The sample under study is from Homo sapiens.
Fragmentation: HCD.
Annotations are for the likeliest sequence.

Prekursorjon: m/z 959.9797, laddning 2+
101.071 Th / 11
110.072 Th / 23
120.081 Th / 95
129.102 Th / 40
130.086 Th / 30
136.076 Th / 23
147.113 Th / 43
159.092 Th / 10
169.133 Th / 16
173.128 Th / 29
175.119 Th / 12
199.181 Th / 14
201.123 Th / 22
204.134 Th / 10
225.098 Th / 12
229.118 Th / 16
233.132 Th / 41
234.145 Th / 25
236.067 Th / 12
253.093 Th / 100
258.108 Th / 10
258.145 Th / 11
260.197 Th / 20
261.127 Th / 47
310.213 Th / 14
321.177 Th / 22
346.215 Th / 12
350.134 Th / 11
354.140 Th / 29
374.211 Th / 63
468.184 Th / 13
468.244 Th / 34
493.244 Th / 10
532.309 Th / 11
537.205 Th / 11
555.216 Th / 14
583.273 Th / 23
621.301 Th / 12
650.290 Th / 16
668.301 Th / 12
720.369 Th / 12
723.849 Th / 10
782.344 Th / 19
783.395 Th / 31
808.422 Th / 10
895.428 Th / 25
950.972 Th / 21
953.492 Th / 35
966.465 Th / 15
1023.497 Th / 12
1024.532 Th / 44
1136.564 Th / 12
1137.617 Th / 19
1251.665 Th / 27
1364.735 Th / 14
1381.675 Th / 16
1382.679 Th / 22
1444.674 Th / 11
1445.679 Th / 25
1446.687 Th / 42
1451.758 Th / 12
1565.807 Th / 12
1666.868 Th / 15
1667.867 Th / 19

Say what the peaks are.
147.113 (y1 +K); 234.145 (y2 +S); 321.177 (y3 +S); 468.244 (y4 +F); 583.273 (y5 +D); 783.395 (y7 +SL); 953.492 (y9 +GL); 1024.532 (y10 +A); 1137.617 (y11 +I); 1251.665 (y12 +N); 1364.735 (y13 +L); 1565.807 (y15 +NS); 1666.868 (y16 +T); 253.093 (b2 +DH); 354.140 (b3 +T); 468.184 (b4 +N); 555.216 (b5 +S); 668.301 (b6 +L); 782.344 (b7 +N); 895.428 (b8 +I); 966.465 (b9 +A); 1136.564 (b11 +GL); 129.102 (y1-H2O); 130.086 (y1-NH3); 537.205 (b5-H2O); 650.290 (b6-H2O); 225.098 (a2); 950.972 (prec-H2O²⁺); 173.128 (int(SL-CO)); 201.123 (int(SL)); 229.118 (int(LD)); 258.145 (int(GLS)); 350.134 (int(DFS)); 110.072 (imm. H); 120.081 (imm. F); 1667.867 (y16 M+1)

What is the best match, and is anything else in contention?
1. DHTNSLNIAGLSLDFSSK (99%)

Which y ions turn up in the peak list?
y1, y2, y3, y4, y5, y7, y9, y10, y11, y12, y13, y15 and y16.